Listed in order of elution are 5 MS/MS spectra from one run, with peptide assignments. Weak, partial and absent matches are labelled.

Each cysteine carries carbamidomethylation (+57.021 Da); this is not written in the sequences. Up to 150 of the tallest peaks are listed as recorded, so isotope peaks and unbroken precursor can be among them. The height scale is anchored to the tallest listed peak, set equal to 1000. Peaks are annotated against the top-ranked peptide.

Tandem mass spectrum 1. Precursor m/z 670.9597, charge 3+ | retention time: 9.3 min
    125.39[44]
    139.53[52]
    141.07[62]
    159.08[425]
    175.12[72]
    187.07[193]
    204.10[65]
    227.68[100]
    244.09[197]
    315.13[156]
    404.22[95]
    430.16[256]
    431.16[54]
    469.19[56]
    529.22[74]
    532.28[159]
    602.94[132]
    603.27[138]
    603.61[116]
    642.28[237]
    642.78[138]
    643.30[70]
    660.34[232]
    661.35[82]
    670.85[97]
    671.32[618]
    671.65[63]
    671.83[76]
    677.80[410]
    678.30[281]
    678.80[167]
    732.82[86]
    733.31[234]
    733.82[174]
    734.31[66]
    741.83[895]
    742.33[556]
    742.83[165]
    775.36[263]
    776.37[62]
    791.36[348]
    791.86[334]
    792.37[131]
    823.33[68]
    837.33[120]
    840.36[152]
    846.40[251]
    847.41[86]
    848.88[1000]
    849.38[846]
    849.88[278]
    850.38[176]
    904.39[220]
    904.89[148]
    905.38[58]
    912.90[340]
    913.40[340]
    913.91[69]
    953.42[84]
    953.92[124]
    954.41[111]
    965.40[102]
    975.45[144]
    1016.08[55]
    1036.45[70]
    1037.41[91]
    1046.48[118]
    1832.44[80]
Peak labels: no assignments
ID: none found

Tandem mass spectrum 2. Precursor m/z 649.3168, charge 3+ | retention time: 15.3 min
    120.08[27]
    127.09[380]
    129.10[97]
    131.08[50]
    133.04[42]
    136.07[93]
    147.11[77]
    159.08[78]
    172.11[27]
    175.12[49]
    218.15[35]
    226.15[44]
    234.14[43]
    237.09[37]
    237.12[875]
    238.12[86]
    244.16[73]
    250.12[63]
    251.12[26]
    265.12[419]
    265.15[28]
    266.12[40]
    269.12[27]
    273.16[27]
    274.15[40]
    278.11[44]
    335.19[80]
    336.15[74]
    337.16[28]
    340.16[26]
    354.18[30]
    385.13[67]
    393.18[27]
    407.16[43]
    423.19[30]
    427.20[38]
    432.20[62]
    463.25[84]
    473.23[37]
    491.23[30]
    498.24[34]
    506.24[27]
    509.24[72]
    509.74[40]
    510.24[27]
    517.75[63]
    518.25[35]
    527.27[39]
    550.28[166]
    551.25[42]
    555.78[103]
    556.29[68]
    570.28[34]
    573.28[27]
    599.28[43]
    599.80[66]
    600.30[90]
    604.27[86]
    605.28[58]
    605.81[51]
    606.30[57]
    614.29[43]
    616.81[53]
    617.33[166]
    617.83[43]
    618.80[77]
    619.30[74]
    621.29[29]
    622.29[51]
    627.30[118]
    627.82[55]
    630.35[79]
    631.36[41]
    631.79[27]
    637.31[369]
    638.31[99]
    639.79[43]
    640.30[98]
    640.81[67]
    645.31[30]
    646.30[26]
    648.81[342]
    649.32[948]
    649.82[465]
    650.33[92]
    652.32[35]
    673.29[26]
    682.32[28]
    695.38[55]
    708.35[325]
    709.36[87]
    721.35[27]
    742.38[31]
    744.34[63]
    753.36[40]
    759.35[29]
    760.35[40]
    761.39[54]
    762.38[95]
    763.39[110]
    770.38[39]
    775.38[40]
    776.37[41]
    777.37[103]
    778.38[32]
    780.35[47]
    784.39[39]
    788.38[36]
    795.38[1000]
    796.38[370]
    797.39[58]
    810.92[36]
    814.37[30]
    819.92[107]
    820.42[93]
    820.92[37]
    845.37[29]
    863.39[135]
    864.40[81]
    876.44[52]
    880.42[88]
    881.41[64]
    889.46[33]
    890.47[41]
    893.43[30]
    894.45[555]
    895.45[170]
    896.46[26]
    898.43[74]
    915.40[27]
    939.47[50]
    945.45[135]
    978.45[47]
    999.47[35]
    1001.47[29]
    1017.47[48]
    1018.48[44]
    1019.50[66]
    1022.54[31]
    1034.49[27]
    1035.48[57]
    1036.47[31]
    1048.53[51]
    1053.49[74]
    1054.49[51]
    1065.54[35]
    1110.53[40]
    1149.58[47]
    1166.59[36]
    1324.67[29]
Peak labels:
147.11 y(1)
234.14 y(2)
335.19 y(3)
463.25 y(5)
550.28 y(6)
637.31 y(7)
708.35 y(8)
795.38 y(9)
894.45 y(10)
1065.54 y(11)
1166.59 y(12)
1324.67 y(14)
265.12 b(2)
336.15 b(3)
393.18 b(4)
622.29 b(7)
780.35 b(9)
881.41 b(10)
129.10 y(1)-H2O
777.37 y(9)-H2O
876.44 y(10)-H2O
1048.53 y(11)-NH3
1149.58 y(12)-NH3
604.27 b(7)-H2O
863.39 b(10)-H2O
1034.49 b(11)-H2O
1035.48 b(11)-NH3
517.75 b(11)-H2O^2+
237.12 a(2)
131.08 int. GT-CO
159.08 int. GT
273.16 int. TK[Carbamyl]
136.07 imm. Y
238.12 a(2) iso1
266.12 b(2) iso1
337.16 b(3) iso1
518.25 b(11)-H2O^2+ iso1
605.28 b(7)-H2O iso1
638.31 y(7) iso1
709.36 y(8) iso1
778.38 y(9)-H2O iso1
796.38 y(9) iso1
797.39 y(9) iso2
864.40 b(10)-H2O iso1
895.45 y(10) iso1
896.46 y(10) iso2
ID: TYAGGTASATK[Carbamyl]VSASSGATSK
Match probability: 90%
Molecular formula: C79H132N24O33; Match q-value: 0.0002; Protein: Isoform 5 of Calpastatin (CAST, P20810-5); Species: Homo sapiens

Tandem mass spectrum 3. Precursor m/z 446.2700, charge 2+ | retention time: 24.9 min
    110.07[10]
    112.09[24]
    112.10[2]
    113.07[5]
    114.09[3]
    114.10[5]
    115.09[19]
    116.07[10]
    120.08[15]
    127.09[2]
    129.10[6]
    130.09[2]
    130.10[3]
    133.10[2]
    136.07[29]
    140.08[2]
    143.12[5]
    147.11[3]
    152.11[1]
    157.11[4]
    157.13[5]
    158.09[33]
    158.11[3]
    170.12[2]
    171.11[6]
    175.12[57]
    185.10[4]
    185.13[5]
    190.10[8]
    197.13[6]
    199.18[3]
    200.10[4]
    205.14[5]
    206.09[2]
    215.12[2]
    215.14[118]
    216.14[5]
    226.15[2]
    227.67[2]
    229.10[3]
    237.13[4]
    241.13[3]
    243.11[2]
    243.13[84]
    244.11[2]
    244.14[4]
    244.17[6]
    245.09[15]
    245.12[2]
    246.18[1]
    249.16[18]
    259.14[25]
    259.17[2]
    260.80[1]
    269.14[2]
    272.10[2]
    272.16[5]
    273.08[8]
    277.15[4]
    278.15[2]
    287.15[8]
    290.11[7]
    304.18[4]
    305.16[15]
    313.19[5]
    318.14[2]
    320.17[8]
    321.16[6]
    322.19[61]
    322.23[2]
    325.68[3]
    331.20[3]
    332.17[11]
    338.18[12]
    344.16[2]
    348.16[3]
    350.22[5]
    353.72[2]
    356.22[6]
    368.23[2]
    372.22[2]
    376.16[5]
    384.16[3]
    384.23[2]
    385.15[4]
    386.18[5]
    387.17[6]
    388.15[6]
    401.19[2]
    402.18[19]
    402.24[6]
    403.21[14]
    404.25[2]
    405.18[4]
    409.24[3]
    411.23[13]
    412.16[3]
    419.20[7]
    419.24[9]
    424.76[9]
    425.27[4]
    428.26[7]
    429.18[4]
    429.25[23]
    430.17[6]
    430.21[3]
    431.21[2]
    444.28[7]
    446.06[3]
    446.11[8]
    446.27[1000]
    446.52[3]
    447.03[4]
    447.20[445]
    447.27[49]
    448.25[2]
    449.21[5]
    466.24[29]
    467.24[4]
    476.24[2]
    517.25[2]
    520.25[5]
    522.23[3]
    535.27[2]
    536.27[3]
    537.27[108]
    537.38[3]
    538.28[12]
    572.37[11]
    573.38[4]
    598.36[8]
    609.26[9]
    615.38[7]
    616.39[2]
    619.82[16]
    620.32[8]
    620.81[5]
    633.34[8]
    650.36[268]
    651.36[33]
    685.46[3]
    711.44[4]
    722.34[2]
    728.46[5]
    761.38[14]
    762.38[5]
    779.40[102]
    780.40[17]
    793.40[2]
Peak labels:
147.11 y(1)
244.17 y(2)
331.20 y(3)
444.28 y(4)
615.38 y(5)
728.46 y(6)
277.15 b(2)
448.25 b(3)
129.10 y(1)-H2O
130.09 y(1)-NH3
226.15 y(2)-H2O
313.19 y(3)-H2O
598.36 y(5)-NH3
711.44 y(6)-NH3
356.22 y(6)-NH3^2+
259.14 b(2)-H2O
249.16 a(2)
446.27 parent^2+
136.07 imm. Y
278.15 b(2) iso1
ID: YLK[Carbamyl]LSPK
Match probability: 40%
Could also be: anything else, probability 60%

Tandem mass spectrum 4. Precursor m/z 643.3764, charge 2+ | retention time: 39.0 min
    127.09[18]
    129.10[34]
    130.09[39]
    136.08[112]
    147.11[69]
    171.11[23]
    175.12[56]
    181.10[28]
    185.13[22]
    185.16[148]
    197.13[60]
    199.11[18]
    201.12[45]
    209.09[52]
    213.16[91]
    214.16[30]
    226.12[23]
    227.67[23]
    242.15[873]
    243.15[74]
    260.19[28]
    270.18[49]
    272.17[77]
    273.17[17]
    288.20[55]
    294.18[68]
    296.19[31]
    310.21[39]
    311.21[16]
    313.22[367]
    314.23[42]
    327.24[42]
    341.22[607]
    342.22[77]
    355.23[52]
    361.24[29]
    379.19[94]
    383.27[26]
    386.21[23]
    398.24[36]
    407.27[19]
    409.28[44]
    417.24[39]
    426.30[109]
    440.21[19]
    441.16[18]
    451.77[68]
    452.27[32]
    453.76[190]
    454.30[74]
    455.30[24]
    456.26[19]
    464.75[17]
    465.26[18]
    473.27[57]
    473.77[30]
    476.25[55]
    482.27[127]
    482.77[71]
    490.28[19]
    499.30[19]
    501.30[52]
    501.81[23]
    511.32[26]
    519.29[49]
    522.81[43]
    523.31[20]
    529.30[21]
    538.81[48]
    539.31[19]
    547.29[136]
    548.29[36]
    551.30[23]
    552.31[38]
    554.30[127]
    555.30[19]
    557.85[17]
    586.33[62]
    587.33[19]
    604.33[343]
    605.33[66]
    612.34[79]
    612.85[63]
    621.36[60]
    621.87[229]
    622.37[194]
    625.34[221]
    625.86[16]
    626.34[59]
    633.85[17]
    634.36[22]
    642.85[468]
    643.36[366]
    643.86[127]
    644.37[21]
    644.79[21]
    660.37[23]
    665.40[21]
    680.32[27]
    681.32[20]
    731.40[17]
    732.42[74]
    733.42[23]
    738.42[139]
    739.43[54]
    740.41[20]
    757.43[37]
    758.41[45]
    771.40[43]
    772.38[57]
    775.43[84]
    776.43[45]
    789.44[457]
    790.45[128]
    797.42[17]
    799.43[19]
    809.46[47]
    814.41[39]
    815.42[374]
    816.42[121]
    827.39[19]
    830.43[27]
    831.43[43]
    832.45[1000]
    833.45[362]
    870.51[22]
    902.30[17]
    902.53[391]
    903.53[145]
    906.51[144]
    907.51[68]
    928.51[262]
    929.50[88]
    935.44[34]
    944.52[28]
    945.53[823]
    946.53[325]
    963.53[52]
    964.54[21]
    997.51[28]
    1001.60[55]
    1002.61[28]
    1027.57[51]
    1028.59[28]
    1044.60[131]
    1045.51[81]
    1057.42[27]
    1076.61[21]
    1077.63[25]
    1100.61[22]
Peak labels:
147.11 y(1)
260.19 y(2)
361.24 y(3)
490.28 y(4)
604.33 y(6)
775.43 y(7)
832.45 y(8)
945.53 y(9)
473.27 y(9)^2+
1044.60 y(10)
522.81 y(10)^2+
242.15 b(3)
341.22 b(4)
454.30 b(5)
511.32 b(6)
129.10 y(1)-H2O
130.09 y(1)-NH3
529.30 y(5)-H2O
758.41 y(7)-NH3
815.42 y(8)-NH3
928.51 y(9)-NH3
1027.57 y(10)-NH3
214.16 a(3)
313.22 a(4)
426.30 a(5)
171.11 int. GL
185.16 int. LV-CO
213.16 int. LV
270.18 int. GLV
383.27 int. GLVI
243.15 b(3) iso1
314.23 a(4) iso1
342.22 b(4) iso1
455.30 b(5) iso1
473.77 y(9)^2+ iso1
523.31 y(10)^2+ iso1
605.33 y(6) iso1
776.43 y(7) iso1
816.42 y(8)-NH3 iso1
833.45 y(8) iso1
929.50 y(9)-NH3 iso1
946.53 y(9) iso1
ID: AGLVIGK[Carbamyl]GGETIK
Match probability: 90%
Molecular formula: C56H100N16O18; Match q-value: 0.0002

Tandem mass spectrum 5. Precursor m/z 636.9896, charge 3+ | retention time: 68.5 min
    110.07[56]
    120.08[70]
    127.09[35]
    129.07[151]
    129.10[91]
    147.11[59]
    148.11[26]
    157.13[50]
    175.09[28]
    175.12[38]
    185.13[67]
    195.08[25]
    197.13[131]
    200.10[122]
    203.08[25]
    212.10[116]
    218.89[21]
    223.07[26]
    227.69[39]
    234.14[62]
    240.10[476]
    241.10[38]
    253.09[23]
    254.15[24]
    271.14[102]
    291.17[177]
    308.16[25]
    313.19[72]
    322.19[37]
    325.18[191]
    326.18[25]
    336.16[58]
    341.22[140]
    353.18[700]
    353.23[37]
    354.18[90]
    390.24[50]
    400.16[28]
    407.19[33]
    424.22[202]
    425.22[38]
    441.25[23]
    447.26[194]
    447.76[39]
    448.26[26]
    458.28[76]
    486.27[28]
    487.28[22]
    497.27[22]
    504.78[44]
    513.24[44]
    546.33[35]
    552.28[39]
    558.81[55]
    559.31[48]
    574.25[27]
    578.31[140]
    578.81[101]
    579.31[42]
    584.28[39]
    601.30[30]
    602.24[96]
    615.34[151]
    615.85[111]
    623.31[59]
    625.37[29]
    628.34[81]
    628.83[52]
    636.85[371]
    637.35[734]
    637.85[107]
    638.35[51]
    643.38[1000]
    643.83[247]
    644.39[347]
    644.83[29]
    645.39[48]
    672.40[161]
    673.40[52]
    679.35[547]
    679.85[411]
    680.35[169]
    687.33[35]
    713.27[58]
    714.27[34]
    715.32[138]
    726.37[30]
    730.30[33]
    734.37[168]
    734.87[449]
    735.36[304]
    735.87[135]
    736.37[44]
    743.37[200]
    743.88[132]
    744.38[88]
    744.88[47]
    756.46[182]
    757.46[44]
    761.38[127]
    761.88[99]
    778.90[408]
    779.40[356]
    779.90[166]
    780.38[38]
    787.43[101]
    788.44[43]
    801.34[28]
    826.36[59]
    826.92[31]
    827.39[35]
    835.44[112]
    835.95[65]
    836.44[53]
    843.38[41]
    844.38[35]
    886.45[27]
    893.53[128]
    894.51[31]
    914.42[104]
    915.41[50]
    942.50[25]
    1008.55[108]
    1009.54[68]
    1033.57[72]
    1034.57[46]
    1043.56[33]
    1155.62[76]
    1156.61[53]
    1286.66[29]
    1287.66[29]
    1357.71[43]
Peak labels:
147.11 y(1)
234.14 y(2)
291.17 y(3)
390.24 y(4)
447.26 y(5)
546.33 y(6)
643.38 y(7)
322.19 y(7)^2+
756.46 y(8)
893.53 y(9)
1008.55 y(10)
504.78 y(10)^2+
1155.62 y(11)
578.31 y(11)^2+
1286.66 y(12)
643.83 y(12)^2+
1357.71 y(13)
679.35 y(13)^2+
743.37 y(14)^2+
778.90 y(15)^2+
835.44 y(16)^2+
240.10 b(2)
353.18 b(3)
424.22 b(4)
552.28 b(5)
623.31 b(6)
129.10 y(1)-H2O
625.37 y(7)-H2O
313.19 y(7)-H2O^2+
734.37 y(14)-H2O^2+
734.87 y(14)-NH3^2+
826.92 y(16)-NH3^2+
223.07 b(2)-NH3
336.16 b(3)-NH3
407.19 b(4)-NH3
212.10 a(2)
325.18 a(3)
157.13 int. LA-CO
175.09 int. AM-CO
185.13 int. LA
197.13 int. PV
200.10 int. AQ
203.08 int. AM
253.09 int. DH
254.15 int. PVG
271.14 int. AQA
400.16 int. FDH
441.25 int. QLAQ
497.27 int. PVGVGS
513.24 int. FDHI
110.07 imm. H
120.08 imm. F
241.10 b(2) iso1
354.18 b(3) iso1
425.22 b(4) iso1
448.26 y(5) iso1
578.81 y(11)^2+ iso1
579.31 y(11)^2+ iso2
644.39 y(7) iso1
645.39 y(7) iso2
679.85 y(13)^2+ iso1
680.35 y(13)^2+ iso2
735.36 y(14)-NH3^2+ iso1
735.87 y(14)-NH3^2+ iso2
736.37 y(14)-NH3^2+ iso3
743.88 y(14)^2+ iso1
744.38 y(14)^2+ iso2
744.88 y(14)^2+ iso3
757.46 y(8) iso1
779.40 y(15)^2+ iso1
779.90 y(15)^2+ iso2
1287.66 y(12) iso1
ID: [Glu->pyro-Glu]-EQLAQAMFDHIPVGVGSK
Match probability: 75%
Could also be: anything else, probability 25%

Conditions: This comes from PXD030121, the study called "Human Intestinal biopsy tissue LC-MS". This one is from Homo sapiens. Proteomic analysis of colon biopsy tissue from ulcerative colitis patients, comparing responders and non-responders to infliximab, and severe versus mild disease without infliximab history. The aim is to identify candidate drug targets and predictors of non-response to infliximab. Experimental condition: material: colon biopsy tissue; clinical group: severe ulcerative colitis; treatment: none (no infliximab history). Proteins were digested with trypsin. Fragmentation by HCD; spectra measured on Orbitrap Exploris 480.